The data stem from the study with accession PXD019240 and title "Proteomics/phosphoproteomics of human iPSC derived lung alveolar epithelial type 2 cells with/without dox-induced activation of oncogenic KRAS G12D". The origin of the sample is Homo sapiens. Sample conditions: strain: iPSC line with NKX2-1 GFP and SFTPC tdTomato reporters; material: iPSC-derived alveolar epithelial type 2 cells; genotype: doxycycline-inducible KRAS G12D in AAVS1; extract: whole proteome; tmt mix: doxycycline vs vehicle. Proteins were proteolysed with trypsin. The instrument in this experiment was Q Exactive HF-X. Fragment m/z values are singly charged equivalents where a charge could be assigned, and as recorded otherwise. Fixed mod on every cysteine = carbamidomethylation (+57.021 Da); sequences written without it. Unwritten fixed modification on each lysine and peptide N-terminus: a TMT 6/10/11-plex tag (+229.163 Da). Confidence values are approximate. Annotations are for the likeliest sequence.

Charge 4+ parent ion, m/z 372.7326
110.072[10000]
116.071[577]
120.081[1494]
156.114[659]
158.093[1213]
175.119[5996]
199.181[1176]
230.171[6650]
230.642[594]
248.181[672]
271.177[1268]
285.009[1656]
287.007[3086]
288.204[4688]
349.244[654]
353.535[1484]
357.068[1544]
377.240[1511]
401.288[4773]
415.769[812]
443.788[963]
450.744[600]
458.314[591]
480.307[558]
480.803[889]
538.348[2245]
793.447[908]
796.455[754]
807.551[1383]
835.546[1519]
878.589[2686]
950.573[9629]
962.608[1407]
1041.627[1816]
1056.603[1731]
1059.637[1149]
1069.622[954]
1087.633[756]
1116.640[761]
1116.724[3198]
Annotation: 175.119 is y1, 288.204 is y2, 401.288 is y3, 538.348 is y4, 377.240 is b1, 835.546 is b3, 950.573 is b4, 1087.633 is b5, 158.093 is y1-NH3, 271.177 is y2-NH3, 1069.622 is b5-H2O, 349.244 is a1, 807.551 is a3, 1059.637 is a5, 110.072 is immonium H, 120.081 is immonium F, 230.171 is tag ion
Possible peptides:
* FTKDHLIR - 0.99
PTMs: only the fixed ones | Molecular formula: C63[13C]8H116N16[15N]2O16 | Calculated monoisotopic mass: 1486.9026 Da | Intensity explained: 66% | Backbone bonds with an ion: 6 of 7 | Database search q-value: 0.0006 | Taxon: Homo sapiens | Precursor neutral mass: 1486.901 Da | Order not fixed by the main ion series: T2-K3